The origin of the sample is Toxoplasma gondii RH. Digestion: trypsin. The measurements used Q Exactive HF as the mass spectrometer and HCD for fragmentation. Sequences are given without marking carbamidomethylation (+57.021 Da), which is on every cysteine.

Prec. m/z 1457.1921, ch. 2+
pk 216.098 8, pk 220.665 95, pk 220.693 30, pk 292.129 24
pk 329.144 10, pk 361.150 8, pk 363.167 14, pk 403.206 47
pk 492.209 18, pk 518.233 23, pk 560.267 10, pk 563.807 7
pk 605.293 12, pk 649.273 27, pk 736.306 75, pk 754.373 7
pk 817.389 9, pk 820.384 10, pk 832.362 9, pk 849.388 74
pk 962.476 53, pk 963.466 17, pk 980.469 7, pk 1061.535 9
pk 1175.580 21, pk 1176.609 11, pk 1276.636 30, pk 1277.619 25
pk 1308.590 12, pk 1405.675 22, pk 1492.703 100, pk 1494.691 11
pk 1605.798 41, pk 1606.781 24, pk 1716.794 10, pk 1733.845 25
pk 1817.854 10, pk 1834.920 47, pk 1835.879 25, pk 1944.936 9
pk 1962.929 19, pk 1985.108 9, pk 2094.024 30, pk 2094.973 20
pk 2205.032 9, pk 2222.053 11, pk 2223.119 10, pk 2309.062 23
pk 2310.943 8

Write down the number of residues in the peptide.
A total of 25 residues.

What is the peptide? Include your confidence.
{"YQAELSQMQTQISETNVILSMDNNR": "99%"}

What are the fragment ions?
* 403.206 = y_3
* 518.233 = y_4
* 649.273 = y_5
* 736.306 = y_6
* 849.388 = y_7
* 962.476 = y_8
* 1061.535 = y_9
* 1175.580 = y_10
* 1276.636 = y_11
* 1405.675 = y_12
* 1492.703 = y_13
* 1605.798 = y_14
* 1733.845 = y_15
* 1834.920 = y_16
* 1962.929 = y_17
* 2094.024 = y_18
* 2222.053 = y_19
* 2309.062 = y_20
* 292.129 = b_2
* 363.167 = b_3
* 492.209 = b_4
* 605.293 = b_5
* 820.384 = b_7
* 1308.590 = b_11
* 832.362 = y_7-NH3
* 1817.854 = y_16-NH3
* 1944.936 = y_17-H2O
* 2205.032 = y_19-NH3
* 216.098 = internal SQ
* 329.144 = internal QAE

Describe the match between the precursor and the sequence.
With a calculated m/z of 1457.1895, the error comes to +1.8 ppm.